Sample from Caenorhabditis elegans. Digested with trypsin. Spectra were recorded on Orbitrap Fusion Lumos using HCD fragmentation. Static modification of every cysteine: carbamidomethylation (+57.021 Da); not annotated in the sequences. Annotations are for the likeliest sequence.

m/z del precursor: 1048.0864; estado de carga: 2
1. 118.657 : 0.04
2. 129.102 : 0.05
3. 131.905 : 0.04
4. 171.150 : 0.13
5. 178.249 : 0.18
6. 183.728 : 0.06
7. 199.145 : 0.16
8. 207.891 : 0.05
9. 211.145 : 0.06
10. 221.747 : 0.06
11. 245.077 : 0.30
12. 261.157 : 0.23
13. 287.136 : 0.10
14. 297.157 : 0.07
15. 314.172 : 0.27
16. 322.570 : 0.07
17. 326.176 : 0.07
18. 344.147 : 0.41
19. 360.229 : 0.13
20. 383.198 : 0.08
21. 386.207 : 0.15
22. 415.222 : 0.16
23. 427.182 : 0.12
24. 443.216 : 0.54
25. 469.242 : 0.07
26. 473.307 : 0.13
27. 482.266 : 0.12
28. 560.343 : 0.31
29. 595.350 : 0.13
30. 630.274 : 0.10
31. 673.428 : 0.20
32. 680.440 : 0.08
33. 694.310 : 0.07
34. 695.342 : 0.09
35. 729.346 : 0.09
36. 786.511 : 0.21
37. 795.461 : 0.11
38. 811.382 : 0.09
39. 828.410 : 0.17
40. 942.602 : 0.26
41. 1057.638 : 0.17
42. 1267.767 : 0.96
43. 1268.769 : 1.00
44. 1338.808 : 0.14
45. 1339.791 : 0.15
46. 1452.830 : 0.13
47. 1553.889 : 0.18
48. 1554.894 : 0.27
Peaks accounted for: 261.157 -> y3, 360.229 -> y4, 473.307 -> y5, 560.343 -> y6, 673.428 -> y7, 786.511 -> y8, 942.602 -> y10, 1057.638 -> y11, 1267.767 -> y13, 1338.808 -> y14, 1553.889 -> y16, 199.145 -> b2, 314.172 -> b3, 443.216 -> b4, 828.410 -> b8, 129.102 -> y1-H2O, 811.382 -> b8-NH3, 171.150 -> a2, 415.222 -> a4, 211.145 -> internal-PL, 245.077 -> internal-DE, 287.136 -> internal-TNA, 344.147 -> internal-VDE, 386.207 -> internal-VTNA, 482.266 -> internal-PLDGV, 595.350 -> internal-PLDGVL, 1268.769 -> y13 isotope, 1554.894 -> y16 isotope
Peptide: VVDEVTNAPLDGVLLSLVGGK, 99%
Modifications: none
Theoretical neutral mass: 2094.1572 Da
Backbone bonds with an ion: 14 of 20
Species: Caenorhabditis elegans
Measured neutral mass: 2094.158 Da
Order not fixed by the main ion series: T6-N7, P9-L10, G12-V13, G19-K21